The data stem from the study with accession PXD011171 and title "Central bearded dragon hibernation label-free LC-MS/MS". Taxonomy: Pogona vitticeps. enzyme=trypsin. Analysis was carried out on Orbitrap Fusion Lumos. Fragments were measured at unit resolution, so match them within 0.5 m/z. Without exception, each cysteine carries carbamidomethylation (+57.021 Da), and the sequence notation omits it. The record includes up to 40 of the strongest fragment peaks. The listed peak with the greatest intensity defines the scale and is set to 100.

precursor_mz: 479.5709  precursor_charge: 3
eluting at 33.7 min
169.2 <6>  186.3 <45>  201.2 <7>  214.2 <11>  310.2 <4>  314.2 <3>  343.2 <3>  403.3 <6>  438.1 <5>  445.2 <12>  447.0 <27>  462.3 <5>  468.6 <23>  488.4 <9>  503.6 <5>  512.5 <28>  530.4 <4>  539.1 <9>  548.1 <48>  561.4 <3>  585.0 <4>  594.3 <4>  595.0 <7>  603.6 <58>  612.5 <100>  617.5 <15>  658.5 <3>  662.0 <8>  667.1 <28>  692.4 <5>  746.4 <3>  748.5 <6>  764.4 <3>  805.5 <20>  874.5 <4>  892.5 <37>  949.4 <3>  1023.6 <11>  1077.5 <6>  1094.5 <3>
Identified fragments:
y4: 488.4
y5 +E: 617.5
y6 +M: 748.5
y7 +G: 805.5
y7^2: 403.3
y8 +S: 892.5
y8^2: 447.0
y9 +M: 1023.6
y9^2: 512.5
y10 +A: 1094.5
y10^2: 548.1
y11^2 +E: 612.5
y12^2 +V: 662.0
b2 +NV: 214.2
b3 +E: 343.2
b9: 949.4
y8-H2O: 874.5
y11-H2O^2: 603.6
a2: 186.3
y10-H2O^2 or y10-NH3^2: 539.1
Suggested sequence: NVEAMSGMEGRKK
Confidence: 0.99
Runners-up: none close
Formula: C57H101N19O20S2 | Mass error: -0.2 ppm | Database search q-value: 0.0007 | Measured neutral mass: 1435.691 Da | Stretches of unproven order: G10-K13